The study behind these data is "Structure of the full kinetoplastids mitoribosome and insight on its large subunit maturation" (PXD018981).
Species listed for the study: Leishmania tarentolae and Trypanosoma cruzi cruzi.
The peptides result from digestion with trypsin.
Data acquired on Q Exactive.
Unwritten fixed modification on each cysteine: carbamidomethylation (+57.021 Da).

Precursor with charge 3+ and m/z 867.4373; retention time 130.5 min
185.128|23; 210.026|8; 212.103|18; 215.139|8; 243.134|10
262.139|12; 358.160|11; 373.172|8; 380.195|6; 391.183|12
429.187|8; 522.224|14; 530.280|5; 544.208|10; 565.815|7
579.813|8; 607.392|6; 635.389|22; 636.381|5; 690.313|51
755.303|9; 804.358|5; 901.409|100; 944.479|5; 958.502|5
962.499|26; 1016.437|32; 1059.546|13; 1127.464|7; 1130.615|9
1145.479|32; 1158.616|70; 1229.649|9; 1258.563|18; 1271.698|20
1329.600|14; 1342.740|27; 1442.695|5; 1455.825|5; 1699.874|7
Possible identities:
- LSALLHPDDPVLALEDPNPAMEDK [98%]
Mods: none | Calculated mass: 2599.2840 Da | Precursor error: +2.3 ppm | Intensity explained: 91% | Bond coverage: 14 of 23 | Protein: AMP-dependent synthetase/ligase domain-containing protein (LtaPh_3006500, A0A640KM09) | Location: 260-283 | Protein's organism: Leishmania tarentolae | Observed mass: 2599.290 Da
Fragment annotation: 185.128: int. AL, 212.103: int. PN, 215.139: int. LE-CO, 243.134: int. LE, 262.139: y2, 358.160: int. LED, 373.172: y3-H2O, 380.195: int. PNPA, 391.183: y3, 522.224: y4, 530.280: b10++, 544.208: int. PAMED, 579.813: b11++, 607.392: a6, 635.389: b6, 690.313: y6, 804.358: y7, 901.409: y8, 944.479: b9-H2O, 962.499: b9, 1016.437: y9, 1059.546: b10, 1127.464: y10-H2O, 1130.615: a11, 1145.479: y10, 1158.616: b11, 1258.563: y11, 1271.698: b12, 1329.600: y12, 1342.740: b13, 1442.695: y13, 1455.825: b14